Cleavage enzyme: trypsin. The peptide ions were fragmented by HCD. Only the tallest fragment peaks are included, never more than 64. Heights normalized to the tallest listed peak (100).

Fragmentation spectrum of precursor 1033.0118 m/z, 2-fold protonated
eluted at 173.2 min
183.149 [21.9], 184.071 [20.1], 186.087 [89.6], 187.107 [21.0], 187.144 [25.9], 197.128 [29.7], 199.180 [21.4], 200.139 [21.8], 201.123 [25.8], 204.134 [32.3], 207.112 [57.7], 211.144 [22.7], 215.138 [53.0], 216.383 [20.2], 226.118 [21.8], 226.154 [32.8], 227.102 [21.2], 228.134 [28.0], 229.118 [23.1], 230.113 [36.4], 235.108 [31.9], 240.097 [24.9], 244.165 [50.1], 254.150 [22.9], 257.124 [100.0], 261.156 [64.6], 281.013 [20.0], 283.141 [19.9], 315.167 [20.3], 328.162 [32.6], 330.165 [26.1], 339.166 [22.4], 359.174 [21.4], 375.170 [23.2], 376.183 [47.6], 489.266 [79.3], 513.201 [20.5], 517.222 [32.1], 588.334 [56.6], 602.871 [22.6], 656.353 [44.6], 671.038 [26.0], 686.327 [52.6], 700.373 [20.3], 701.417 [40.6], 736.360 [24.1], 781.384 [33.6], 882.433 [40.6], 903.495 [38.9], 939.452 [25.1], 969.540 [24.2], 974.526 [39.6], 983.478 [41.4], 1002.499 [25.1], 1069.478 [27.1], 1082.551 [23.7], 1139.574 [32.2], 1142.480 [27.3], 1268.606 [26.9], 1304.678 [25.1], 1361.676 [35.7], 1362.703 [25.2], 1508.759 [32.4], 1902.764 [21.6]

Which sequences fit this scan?
NAAATQFGSGWAW(+15.99)LVLDGGK (prob. 90%)

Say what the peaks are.
204.134 (y2) | 261.156 (y3) | 376.183 (y4) | 489.266 (y5) | 588.334 (y6) | 701.417 (y7) | 903.495 (y8) | 974.526 (y9) | 1361.676 (y13) | 1508.759 (y14) | 186.087 (b2) | 257.124 (b3) | 328.162 (b4) | 187.107 (y2-NH3) | 240.097 (b3-NH3) | 686.327 (b7-H2O) | 315.167 (int AAAT) | 517.222 (int GWAW(+15.99))

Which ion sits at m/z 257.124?
mz=257.124; ion=b3; description=the first 3 residues (NAA), charge 1+

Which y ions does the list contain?
y2, y3, y4, y5, y6, y7, y8, y9, y13 and y14.

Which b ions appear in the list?
b2, b3 and b4.